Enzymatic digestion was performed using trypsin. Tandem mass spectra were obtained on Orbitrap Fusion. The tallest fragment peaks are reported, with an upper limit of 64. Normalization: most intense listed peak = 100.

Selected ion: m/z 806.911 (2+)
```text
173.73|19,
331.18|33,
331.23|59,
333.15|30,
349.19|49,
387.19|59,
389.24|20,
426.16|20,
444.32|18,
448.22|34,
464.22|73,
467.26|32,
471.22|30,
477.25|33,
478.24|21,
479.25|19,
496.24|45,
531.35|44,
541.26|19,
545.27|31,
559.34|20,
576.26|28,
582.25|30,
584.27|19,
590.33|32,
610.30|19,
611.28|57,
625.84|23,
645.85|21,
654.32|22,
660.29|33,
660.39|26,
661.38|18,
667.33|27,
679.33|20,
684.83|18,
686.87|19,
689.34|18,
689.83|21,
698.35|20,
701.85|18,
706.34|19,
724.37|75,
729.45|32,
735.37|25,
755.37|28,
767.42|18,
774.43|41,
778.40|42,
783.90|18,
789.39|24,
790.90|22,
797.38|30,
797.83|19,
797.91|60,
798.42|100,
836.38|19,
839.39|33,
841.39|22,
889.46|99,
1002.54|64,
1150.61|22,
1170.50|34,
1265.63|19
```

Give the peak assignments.
- 331.23: y3
- 444.32: y4
- 531.35: y5
- 660.39: y6
- 774.43: y7
- 889.46: y8
- 1002.54: y9
- 778.40: y13²⁺
- 349.19: b3
- 464.22: b4
- 611.28: b5
- 724.37: b6
- 839.39: b7
- 698.35: b12²⁺
- 331.18: b3-H2O
- 576.26: b10-H2O²⁺
- 689.34: b12-H2O²⁺
- 689.83: b12-NH3²⁺
- 797.91: parent-H2O²⁺
- 426.16: internal-YDF
- 798.42: parent-H2O²⁺+i

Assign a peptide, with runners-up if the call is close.
GKYDFLDNESILAK
Confidence: confident
Also possible: none

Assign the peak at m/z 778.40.
m/z 778.40 is labelled y13²⁺, which refers to the last 13 residues (KYDFLDNESILAK), charge 2+.

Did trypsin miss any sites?
1 left uncut: after K2.

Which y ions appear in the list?
y3, y4, y5, y6, y7, y8, y9 and y13.

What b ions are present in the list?
b3, b4, b5, b6, b7 and b12.